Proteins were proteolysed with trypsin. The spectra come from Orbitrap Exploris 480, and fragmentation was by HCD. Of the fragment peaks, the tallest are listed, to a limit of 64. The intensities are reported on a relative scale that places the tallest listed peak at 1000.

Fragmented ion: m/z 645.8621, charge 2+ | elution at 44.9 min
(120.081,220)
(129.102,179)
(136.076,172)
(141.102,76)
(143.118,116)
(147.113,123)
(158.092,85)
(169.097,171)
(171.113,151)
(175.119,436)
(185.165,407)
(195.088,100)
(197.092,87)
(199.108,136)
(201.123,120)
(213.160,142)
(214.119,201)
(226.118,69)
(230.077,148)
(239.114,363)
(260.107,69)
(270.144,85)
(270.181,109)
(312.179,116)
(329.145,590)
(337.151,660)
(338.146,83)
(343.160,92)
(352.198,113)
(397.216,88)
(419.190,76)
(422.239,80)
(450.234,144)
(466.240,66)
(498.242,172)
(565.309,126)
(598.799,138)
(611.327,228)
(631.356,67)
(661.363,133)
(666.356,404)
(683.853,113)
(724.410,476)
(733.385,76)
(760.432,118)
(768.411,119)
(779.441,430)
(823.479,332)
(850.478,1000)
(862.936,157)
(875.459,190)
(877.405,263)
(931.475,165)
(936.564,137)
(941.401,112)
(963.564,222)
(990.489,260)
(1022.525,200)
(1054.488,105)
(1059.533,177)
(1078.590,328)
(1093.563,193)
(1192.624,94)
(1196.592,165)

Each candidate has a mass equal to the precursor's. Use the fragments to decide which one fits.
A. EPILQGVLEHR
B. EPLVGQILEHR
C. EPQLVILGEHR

EPQLVILGEHR, labeled C. Number of matched b and y ions: 2 for A, 2 for B and 7 for C.

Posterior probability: 99%
Peak assignments: 158.09 [y1-NH3], 175.12 [y1], 199.11 [a2], 312.18 [y2], 337.15 [b3-H2O], 450.23 [b4-H2O], 498.24 [y4], 611.33 [y5], 724.41 [y6], 823.48 [y7], 936.56 [y8]